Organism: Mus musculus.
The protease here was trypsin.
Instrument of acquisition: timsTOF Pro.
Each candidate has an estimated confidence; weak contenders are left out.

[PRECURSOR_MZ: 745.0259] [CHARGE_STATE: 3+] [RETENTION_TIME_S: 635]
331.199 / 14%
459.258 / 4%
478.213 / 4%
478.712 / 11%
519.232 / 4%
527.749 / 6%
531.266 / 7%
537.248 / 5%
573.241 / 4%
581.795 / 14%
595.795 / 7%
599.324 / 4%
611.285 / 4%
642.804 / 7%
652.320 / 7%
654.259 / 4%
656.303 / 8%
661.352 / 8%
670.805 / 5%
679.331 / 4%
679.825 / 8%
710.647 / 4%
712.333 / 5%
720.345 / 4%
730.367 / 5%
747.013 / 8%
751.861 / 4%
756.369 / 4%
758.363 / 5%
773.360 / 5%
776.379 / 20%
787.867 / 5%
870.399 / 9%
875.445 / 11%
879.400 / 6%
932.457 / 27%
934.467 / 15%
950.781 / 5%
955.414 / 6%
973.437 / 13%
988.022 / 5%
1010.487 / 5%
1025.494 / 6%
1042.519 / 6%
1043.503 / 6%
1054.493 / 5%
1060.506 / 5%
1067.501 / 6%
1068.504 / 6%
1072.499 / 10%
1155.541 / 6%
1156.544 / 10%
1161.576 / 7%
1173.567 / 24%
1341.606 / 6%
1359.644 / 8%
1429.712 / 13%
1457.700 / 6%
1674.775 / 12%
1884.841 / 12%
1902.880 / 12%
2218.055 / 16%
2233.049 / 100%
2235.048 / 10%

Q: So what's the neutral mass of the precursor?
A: Multiplying (m/z − 1.00728) by 3 gives a neutral mass of 2232.056 Da.

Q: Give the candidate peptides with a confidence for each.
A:
  VNWKADGN[+0.9840]SVTQGVDTTQPSK: 90%

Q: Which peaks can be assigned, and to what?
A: 331.20 = y3; 459.26 = y4; 661.35 = y6; 776.38 = y7; 875.45 = y8; 932.46 = y9; 1060.51 = y10; 1161.58 = y11; 1010.49 = y19(2+); 1067.50 = y20(2+); 599.32 = b5; 973.44 = b9; 1072.50 = b10; 1173.57 = b11; 679.83 = b13(2+); 1457.70 = b14; 1902.88 = b18; 758.36 = y7-H2O; 1042.52 = y10-H2O; 1043.50 = y10-NH3; 751.86 = y15-NH3(2+); 955.41 = b9-H2O; 478.21 = b9-H2O(2+); 478.71 = b9-NH3(2+); 1054.49 = b10-H2O; 527.75 = b10-H2O(2+); 1155.54 = b11-H2O; 1156.54 = b11-NH3; 642.80 = b12-NH3(2+); 1341.61 = b13-NH3; 670.81 = b13-H2O(2+); 720.35 = b14-H2O(2+); 879.40 = b17-NH3(2+); 1884.84 = b18-H2O; 1429.71 = a14

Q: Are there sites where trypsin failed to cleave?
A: After K4; 1 in total.